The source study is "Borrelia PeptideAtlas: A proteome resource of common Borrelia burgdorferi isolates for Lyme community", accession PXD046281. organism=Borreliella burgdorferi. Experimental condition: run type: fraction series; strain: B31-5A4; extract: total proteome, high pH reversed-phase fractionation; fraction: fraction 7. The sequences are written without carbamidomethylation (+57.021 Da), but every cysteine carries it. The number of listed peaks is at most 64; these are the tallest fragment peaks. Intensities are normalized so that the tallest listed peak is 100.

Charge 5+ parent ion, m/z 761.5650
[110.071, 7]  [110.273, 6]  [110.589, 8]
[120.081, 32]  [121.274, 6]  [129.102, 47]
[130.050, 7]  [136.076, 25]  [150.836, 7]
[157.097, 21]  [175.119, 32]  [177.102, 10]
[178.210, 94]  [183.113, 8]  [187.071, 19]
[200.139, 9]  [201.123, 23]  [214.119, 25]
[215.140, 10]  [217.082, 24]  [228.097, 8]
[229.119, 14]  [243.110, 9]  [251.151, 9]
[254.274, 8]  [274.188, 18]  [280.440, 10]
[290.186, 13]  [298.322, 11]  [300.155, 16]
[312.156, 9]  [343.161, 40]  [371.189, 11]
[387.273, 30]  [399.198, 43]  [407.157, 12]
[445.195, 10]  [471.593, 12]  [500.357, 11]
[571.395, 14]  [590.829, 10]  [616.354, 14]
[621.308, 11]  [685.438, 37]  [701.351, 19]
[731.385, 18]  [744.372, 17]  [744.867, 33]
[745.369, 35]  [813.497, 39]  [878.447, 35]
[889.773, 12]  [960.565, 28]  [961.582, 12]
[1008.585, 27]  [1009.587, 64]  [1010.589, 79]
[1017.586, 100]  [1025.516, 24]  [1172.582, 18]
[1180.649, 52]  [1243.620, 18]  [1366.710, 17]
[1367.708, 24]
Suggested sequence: none found